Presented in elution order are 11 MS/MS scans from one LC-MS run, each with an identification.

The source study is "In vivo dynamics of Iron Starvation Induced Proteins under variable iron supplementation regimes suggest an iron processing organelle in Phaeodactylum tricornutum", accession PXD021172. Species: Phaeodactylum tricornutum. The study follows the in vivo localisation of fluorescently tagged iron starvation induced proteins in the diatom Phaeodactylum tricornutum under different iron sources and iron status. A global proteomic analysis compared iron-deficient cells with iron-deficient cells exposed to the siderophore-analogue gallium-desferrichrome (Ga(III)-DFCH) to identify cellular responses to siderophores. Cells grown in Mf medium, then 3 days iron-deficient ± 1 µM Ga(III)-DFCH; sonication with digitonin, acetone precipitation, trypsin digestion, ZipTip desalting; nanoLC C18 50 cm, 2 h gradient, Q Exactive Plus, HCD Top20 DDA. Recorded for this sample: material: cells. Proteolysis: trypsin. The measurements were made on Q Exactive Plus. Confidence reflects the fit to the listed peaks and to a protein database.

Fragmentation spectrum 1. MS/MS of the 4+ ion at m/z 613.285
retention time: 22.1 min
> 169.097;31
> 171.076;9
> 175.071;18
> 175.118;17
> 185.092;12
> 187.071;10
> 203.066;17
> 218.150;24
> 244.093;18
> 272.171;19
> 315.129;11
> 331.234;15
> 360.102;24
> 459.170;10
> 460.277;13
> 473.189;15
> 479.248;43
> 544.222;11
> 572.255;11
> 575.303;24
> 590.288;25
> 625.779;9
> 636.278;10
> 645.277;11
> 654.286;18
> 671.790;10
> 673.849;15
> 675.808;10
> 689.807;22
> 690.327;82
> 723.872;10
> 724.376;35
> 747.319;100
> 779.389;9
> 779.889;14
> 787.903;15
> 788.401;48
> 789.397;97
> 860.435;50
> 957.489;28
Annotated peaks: 218.15: y2 +AK, 331.23: y3 +L, 460.28: y4 +E, 575.30: y5 +D, 690.33: y6 +D, 789.40: y7 +V, 860.44: y8 +A, 957.49: y9 +P, 479.25: y9++, 203.07: b2 +DS, 625.78: b13++, 654.29: b14++ +G, 689.81: b15++ +A, 747.32: b16++ +D, 645.28: b14-H2O++, 175.07: a2, 169.10: PA internal, 187.07: AD internal, 244.09: GAD internal, 315.13: AGAD internal, 360.10: DDE internal, 459.17: VDDE internal, 473.19: DDEL internal
Assignment: DSGDKKETSGSSAGADPAVDDELAK - 99%
Mods: none | Theoretical neutral mass: 2449.1092 Da | Observed mass: 2449.111 Da

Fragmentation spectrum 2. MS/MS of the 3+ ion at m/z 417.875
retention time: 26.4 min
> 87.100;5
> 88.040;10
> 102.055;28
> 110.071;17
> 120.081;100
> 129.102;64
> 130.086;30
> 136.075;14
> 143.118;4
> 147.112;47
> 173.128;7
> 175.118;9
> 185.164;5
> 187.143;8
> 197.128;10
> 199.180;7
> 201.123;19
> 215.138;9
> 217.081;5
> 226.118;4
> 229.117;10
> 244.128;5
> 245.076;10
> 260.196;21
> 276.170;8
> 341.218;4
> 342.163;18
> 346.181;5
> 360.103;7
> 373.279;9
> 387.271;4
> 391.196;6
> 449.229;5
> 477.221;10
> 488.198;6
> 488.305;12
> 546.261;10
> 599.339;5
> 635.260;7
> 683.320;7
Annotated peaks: 147.11: y1 +K, 260.20: y2 +I, 373.28: y3 +L, 187.14: y3++, 488.31: y4 +D, 276.17: b2 +FK, 391.20: b3 +D, 635.26: b5 +ED, 129.10: y1-H2O, 130.09: y1-NH3, 599.34: y5-H2O, 488.20: b8-NH3++, 201.12: DL-CO internal, 217.08: DE-CO internal, 229.12: DL internal, 244.13: KD internal, 245.08: DE internal, 360.10: DED internal, 88.04: immonium D, 102.06: immonium E, 120.08: immonium F
Assignment: FKDEDEDLIK - 99%
Mods: none | Theoretical neutral mass: 1250.6030 Da | Observed mass: 1250.603 Da

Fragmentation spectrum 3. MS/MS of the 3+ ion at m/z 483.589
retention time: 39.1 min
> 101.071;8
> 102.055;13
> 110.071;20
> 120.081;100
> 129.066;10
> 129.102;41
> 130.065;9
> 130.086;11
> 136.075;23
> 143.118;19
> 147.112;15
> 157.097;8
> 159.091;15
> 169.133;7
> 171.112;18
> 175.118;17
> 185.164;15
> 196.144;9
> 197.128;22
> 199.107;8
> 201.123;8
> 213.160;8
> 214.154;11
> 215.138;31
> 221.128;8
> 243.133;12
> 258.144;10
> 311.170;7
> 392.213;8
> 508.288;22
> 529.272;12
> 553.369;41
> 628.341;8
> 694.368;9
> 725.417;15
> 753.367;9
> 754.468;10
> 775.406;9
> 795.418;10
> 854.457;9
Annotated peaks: 147.11: y1 +K, 392.21: y4 +STG, 529.27: y5 +H, 628.34: y6 +V, 775.41: y7 +F, 129.10: y1-H2O, 130.09: y1-NH3, 311.17: b3-H2O, 101.07: a1, 214.15: a2, 110.07: immonium H, 120.08: immonium F
Assignment: QISPTFFVHSTGK - 90%
Mods: none | Theoretical neutral mass: 1447.7460 Da | Observed mass: 1447.745 Da

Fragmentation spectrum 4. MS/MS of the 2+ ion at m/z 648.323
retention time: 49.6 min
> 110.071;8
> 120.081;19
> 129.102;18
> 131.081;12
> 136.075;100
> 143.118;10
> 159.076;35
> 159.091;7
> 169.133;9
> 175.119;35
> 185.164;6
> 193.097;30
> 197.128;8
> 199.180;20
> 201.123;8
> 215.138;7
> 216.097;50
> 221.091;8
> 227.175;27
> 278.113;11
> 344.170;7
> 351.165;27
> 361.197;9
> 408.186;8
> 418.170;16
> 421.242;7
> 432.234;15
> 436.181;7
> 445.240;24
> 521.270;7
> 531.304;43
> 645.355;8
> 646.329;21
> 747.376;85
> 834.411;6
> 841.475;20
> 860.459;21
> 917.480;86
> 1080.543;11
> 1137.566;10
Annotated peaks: 175.12: y1 +R, 361.20: y2 +W, 432.23: y3 +A, 531.30: y4 +V, 646.33: y5 +D, 747.38: y6 +T, 860.46: y7 +I, 917.48: y8 +G, 1080.54: y9 +Y, 1137.57: y10 +G, 159.08: b2 +TG, 216.10: b3 +G, 436.18: b5 +YG, 344.17: y2-NH3, 418.17: b5-H2O, 131.08: a2, 408.19: a5, 193.10: GY-CO internal, 197.13: IT-H2O internal, 215.14: IT internal, 221.09: GY internal, 278.11: GGY internal, 136.08: immonium Y, 159.09: immonium W
Assignment: TGGYGITDVAWR - 99%
Mods: none | Theoretical neutral mass: 1294.6306 Da | Observed mass: 1294.631 Da

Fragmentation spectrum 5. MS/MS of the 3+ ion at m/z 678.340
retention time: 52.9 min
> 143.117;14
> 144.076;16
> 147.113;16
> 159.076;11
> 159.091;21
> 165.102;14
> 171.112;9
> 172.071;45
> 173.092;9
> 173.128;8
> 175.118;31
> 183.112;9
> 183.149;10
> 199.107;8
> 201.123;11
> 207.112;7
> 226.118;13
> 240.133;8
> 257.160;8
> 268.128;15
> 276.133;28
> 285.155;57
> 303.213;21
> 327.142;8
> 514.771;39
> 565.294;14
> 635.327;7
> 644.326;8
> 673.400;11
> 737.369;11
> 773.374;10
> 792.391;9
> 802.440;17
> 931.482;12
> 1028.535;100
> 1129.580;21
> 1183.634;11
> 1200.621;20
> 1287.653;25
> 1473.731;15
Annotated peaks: 175.12: y1 +R, 303.21: y2 +K, 673.40: y5 +QLE, 802.44: y6 +E, 931.48: y7 +E, 1028.54: y8 +P, 514.77: y8++, 1129.58: y9 +T, 565.29: y9++, 1200.62: y10 +A, 1287.65: y11 +S, 644.33: y11++, 1473.73: y12 +W, 737.37: y12++, 172.07: b2 +NG, 285.16: b3 +L, 635.33: y11-H2O++, 792.39: y13-H2O++, 268.13: b3-NH3, 144.08: a2, 257.16: a3, 143.12: GL-CO internal, 159.08: SA internal, 171.11: GL internal, 173.09: AT internal, 199.11: TP internal, 276.13: FQ internal, 159.09: immonium W
Assignment: NGLFQWSATPEEQLEKR - 99%
Mods: none | Theoretical neutral mass: 2032.0014 Da | Observed mass: 2031.998 Da

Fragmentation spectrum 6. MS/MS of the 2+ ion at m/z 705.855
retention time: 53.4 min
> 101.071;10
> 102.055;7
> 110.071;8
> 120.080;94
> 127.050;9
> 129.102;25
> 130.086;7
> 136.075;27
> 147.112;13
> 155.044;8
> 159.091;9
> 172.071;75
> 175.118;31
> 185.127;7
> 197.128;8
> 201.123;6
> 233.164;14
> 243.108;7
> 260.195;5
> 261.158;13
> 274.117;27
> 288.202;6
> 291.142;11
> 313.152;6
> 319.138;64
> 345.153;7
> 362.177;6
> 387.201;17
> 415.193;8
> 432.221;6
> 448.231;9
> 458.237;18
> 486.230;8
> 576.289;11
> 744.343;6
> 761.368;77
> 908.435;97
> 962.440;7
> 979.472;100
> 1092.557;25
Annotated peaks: 175.12: y1 +R, 288.20: y2 +L, 448.23: y3 +C(+57.02), 576.29: y4 +Q, 761.37: y6 +GQ, 908.44: y7 +F, 979.47: y8 +A, 1092.56: y9 +L, 172.07: b2 +GN, 319.14: b3 +F, 432.22: b4 +L, 744.34: y6-NH3, 962.44: y8-NH3, 155.04: b2-NH3, 415.19: b4-NH3, 486.23: b5-NH3, 291.14: a3, 185.13: LA internal, 233.16: FL-CO internal, 261.16: FL internal, 101.07: immonium Q, 120.08: immonium F
Assignment: GNFLAFGQQC(+57.02)LR - 99%
Mods: carbamidomethylation on C10 | Theoretical neutral mass: 1409.6874 Da | Observed mass: 1409.695 Da

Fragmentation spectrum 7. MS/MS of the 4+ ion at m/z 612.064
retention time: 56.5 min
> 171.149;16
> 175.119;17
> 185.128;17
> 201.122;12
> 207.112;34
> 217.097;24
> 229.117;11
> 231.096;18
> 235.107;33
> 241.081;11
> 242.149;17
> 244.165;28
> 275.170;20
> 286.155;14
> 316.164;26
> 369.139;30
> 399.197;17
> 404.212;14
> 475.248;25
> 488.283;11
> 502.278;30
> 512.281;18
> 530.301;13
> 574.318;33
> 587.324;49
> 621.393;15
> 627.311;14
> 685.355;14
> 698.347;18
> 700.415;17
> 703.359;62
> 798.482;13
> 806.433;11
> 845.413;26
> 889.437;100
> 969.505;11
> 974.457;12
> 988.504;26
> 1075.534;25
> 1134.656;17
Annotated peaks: 399.20: y3 +HDK, 512.28: y4 +L, 627.31: y5 +D, 698.35: y6 +A, 845.41: y7 +F, 974.46: y8 +E, 241.08: b2-H2O, 369.14: b3-H2O, 806.43: b7-H2O, 404.21: b7-NH3++, 969.51: b8-H2O, 231.10: a2, 488.28: KPVY internal
Assignment: EEQLKPVYLQAATEFADLHDK - 90%
Mods: none | Theoretical neutral mass: 2444.2224 Da | Observed mass: 2444.227 Da

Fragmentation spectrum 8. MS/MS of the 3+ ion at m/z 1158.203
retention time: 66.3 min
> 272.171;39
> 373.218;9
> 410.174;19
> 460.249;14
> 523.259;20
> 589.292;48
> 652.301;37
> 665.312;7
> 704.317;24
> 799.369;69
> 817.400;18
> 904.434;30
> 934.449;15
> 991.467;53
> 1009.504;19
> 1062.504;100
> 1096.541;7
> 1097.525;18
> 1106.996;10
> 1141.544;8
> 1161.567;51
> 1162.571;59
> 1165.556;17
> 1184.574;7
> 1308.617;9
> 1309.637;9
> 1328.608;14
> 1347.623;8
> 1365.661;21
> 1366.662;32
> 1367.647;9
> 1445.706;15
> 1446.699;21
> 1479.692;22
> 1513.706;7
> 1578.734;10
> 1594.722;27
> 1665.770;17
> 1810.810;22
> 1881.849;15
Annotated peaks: 272.17: y2 +PR, 373.22: y3 +T, 460.25: y4 +S, 589.29: y5 +E, 704.32: y6 +D, 817.40: y7 +I, 904.43: y8 +S, 991.47: y9 +S, 1062.50: y10 +A, 1161.57: y11 +V, 1365.66: y13 +GF, 1479.69: y14 +N, 1594.72: y15 +D, 1665.77: y16 +A, 410.17: b4, 523.26: b5 +L, 652.30: b6 +E, 799.37: b7 +F, 1009.50: b9 +PL, 1096.54: b10 +S, 1445.71: b13 +SYV, 1328.61: b26++, 1165.56: b11-H2O, 665.31: b12-NH3++, 1162.57: y11 iso1, 1366.66: y13 iso1, 1446.70: b13 iso1
Assignment: NTGHLEFPLSSYVM(+15.99)AGSADNGFVASSIDESTPR - 99%
Mods: oxidation on M14 | Theoretical neutral mass: 3471.5889 Da | Observed mass: 3471.587 Da

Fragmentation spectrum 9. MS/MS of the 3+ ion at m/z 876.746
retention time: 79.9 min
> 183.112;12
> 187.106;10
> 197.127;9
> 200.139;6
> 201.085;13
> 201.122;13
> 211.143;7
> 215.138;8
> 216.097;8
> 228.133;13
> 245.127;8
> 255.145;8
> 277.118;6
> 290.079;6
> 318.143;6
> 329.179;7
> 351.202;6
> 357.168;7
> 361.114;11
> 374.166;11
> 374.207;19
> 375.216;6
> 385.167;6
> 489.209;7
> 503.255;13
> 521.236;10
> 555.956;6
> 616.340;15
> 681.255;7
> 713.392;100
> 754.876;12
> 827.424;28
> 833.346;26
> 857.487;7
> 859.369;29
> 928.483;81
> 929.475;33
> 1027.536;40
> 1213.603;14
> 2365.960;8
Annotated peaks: 503.26: y4, 616.34: y5 +L, 713.39: y6 +P, 827.42: y7 +N, 928.48: y8 +T, 228.13: b3 +GVA, 200.14: a3, 183.11: VT-H2O internal, 201.09: AE internal, 201.12: VT internal, 211.14: PL internal, 216.10: NT internal, 245.13: PF internal, 277.12: FE internal, 290.08: EC(+57.02) internal, 361.11: AEC(+57.02) internal, 521.24: PFEF internal
Assignment: GVAEC(+57.02)PFEFYNTWVTNPLEAQR - 90%
Mods: carbamidomethylation on C5 | Theoretical neutral mass: 2627.2115 Da | Observed mass: 2627.216 Da

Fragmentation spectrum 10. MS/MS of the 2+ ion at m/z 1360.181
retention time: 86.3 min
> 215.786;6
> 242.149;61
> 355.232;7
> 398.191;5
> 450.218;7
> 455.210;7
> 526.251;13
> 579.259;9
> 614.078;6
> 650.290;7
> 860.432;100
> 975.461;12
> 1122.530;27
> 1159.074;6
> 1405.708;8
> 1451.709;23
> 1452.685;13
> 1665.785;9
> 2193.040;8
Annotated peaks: 450.22: y4, 579.26: y5 +E, 650.29: y6 +A, 860.43: y8 +PL, 975.46: y9 +D, 1122.53: y10 +F, 242.15: b2 +LQ, 355.23: b3 +I, 455.21: PVEE internal, 526.25: PVEEA internal
Assignment: LQISSPVEEATLSEIFDPLAEDTSK - 90%
Mods: none | Theoretical neutral mass: 2718.3487 Da | Observed mass: 2718.347 Da

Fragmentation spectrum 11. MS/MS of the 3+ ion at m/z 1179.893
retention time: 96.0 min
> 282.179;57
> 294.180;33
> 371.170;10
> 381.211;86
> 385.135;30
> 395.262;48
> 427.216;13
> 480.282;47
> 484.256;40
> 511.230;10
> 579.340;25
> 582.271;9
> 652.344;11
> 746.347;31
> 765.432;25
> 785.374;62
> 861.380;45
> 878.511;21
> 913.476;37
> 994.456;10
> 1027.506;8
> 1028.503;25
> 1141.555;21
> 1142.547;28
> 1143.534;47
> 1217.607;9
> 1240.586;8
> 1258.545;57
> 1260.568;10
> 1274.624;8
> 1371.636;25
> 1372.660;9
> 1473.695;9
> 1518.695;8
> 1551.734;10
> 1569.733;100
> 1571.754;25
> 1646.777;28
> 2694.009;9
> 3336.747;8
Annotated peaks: 294.18: y2 +FK, 381.21: y3 +S, 480.28: y4 +V, 579.34: y5 +V, 913.48: y8 +GNY, 1028.50: y9 +D, 1143.53: y10 +D, 1258.55: y11 +D, 1371.64: y12 +L, 1569.73: y14 +PT, 785.37: y14++, 395.26: b4, 878.51: b8, 1551.73: y14-H2O, 282.18: IPA internal, 371.17: PSW internal, 385.14: DPDG internal, 427.22: PTLD internal, 484.26: LPSW internal, 652.34: PALPSW internal, 746.35: PSWLFD internal
Assignment: LIPALPSWLFDDPDGDSEPTLDDDGNYVVSFK - 90%
Mods: none | Theoretical neutral mass: 3536.6511 Da | Observed mass: 3536.657 Da